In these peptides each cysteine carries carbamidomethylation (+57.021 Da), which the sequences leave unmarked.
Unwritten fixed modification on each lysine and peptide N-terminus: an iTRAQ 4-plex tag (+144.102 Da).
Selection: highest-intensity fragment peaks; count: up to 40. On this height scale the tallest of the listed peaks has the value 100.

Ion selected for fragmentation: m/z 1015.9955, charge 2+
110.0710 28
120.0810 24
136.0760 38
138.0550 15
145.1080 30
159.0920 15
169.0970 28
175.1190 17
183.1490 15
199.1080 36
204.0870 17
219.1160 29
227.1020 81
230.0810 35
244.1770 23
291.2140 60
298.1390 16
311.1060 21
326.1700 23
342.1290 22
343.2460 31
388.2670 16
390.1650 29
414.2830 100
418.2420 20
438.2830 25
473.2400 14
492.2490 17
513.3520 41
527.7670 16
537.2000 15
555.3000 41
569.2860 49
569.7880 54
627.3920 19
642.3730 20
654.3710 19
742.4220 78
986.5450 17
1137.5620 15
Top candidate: VVAVNDPFIDPEYM(ox)VY 0.60; else VVAVNDPFIDP(ox)EYMVY 0.05
Interpreted peaks (best match):
110.0710 28 unassigned
120.0810 24 F immonium
136.0760 38 Y immonium
138.0550 15 unassigned
145.1080 30 tag ion
159.0920 15 unassigned
169.0970 28 unassigned
175.1190 17 unassigned
183.1490 15 unassigned
199.1080 36 unassigned
204.0870 17 unassigned
219.1160 29 unassigned
227.1020 81 unassigned
230.0810 35 unassigned
244.1770 23 b1
291.2140 60 unassigned
298.1390 16 unassigned
311.1060 21 unassigned
326.1700 23 IDP internal
342.1290 22 DPE internal
343.2460 31 b2
388.2670 16 unassigned
390.1650 29 PEY internal
414.2830 100 b3
418.2420 20 unassigned
438.2830 25 unassigned
473.2400 14 DPFI internal
492.2490 17 unassigned
513.3520 41 b4
527.7670 16 unassigned
537.2000 15 PEYM(ox) internal
555.3000 41 unassigned
569.2860 49 unassigned
569.7880 54 unassigned
627.3920 19 b5
642.3730 20 unassigned
654.3710 19 unassigned
742.4220 78 b6
986.5450 17 b8
1137.5620 15 unassigned

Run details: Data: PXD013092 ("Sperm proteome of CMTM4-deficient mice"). This one is from Mus musculus. The sample: material: sperm; itraq mix: Cmtm4 knockout and wild type. Proteins were subjected to digestion with trypsin. Tandem mass spectra were obtained on Q Exactive.